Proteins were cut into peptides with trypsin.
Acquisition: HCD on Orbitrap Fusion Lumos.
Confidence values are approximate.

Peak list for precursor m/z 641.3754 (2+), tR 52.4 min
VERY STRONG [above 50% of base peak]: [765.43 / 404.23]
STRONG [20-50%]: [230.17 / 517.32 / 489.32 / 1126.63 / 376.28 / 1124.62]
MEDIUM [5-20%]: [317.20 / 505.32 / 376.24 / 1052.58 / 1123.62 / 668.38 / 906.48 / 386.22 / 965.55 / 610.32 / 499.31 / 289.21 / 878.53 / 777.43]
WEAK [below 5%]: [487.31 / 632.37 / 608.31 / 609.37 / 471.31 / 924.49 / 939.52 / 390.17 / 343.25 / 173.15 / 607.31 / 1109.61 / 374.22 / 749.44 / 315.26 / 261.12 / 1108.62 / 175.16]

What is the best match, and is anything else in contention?
1. [TMT6plex]-SSIPYEK[TMT6plex] | 99%

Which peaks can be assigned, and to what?
y4 765.43, b2 404.23, tag ion 230.17, b3 517.32, a3 489.32, y1 376.28, b1 317.20, y2 505.32, a2 376.24, y3 668.38, b6 906.48, b2-H2O 386.22, y6 965.55, b3-H2O 499.31, a1 289.21, y5 878.53, b5 777.43, y2-H2O 487.31, prec-H2O++ 632.37, int PYE 390.17, a5 749.44, int PY 261.12

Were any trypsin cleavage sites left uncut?
None present.

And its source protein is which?
Leukotriene A-4 hydrolase (Lta4h, P24527), residues 380 to 386.